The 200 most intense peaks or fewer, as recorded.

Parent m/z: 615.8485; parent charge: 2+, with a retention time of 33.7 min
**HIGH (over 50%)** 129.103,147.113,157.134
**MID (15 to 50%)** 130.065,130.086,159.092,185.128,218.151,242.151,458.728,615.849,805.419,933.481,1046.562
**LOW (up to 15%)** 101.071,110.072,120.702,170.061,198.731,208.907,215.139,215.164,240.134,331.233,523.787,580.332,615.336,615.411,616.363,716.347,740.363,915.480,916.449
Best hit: ALIQC[+57.0215]AKDIAK
Confidence: 99%
Mods: carbamidomethylation on C5
Molecular formula: C53H95N15O16S
Calculated monoisotopic mass: 1229.6802 Da
Precursor mass error: +1.8 ppm
Cleavages seen: 7 of 10
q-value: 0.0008
Residues whose order the peaks leave open: C5-D8
Ions assigned: y1-H2O = 129.103, y1 = 147.113, a2 = 157.134, y7 = 805.419, b2 = 185.128, y2 = 218.151, y1-NH3 = 130.086, precursor++ = 615.849, int IQ = 242.151, y8-NH3++ = 458.728, y8 = 933.481, y9 = 1046.562, y10++ = 580.332, y8-NH3 = 916.449, y9++ = 523.787, Imm-Q = 101.071, y8-H2O = 915.480, y3 = 331.233

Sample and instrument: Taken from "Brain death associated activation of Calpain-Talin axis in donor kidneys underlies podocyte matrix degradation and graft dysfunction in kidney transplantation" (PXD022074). The biological source of the sample is Homo sapiens. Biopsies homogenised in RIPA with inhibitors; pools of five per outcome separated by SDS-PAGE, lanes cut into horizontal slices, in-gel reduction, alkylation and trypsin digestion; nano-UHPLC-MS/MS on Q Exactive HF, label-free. Conditions of this sample: run type: fraction series; material: kidney cortex biopsy, pooled; fraction: gel slice 06. Enzymatic digestion was performed using trypsin. Run on Q Exactive HF.